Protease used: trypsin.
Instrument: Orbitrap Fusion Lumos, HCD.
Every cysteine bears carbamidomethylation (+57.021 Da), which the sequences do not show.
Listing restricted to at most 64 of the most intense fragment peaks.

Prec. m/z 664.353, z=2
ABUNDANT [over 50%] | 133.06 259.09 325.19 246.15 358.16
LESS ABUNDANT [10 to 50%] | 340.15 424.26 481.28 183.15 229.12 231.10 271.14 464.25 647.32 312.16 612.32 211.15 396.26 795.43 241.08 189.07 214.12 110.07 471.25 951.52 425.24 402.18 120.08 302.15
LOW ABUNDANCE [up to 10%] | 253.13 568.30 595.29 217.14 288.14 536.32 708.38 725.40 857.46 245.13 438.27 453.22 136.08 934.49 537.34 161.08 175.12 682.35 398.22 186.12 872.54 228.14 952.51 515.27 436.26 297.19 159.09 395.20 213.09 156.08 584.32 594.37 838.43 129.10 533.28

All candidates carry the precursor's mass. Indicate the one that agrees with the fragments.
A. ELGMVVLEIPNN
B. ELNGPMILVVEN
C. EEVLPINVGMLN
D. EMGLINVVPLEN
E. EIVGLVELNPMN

Candidate C, EEVLPINVGMLN. Count the b and y ions that match: 1 for A, 1 for B, 11 for C, 1 for D and 1 for E.

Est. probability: 99%
Assignments: 133.06 = y1, 161.08 = internal GM-CO, 183.15 = internal LP-CO, 186.12 = internal NV-CO, 189.07 = internal GM, 211.15 = internal LP, 214.12 = internal NV, 217.14 = internal ML-CO, 228.14 = y2-H2O, 229.12 = y2-NH3, 231.10 = a2, 241.08 = b2-H2O, 245.13 = internal ML, 246.15 = y2, 259.09 = b2, 271.14 = internal NVG, 288.14 = internal VGM, 302.15 = internal GML, 325.19 = internal PIN, 340.15 = b3-H2O, 358.16 = b3, 402.18 = internal NVGM, 424.26 = internal PINV, 438.27 = internal LPIN, 471.25 = b4, 481.28 = internal PINVG, 533.28 = y5, 568.30 = b5, 612.32 = internal PINVGM, 647.32 = y6, 795.43 = b7, 857.46 = y8, 934.49 = b9-NH3, 951.52 = b9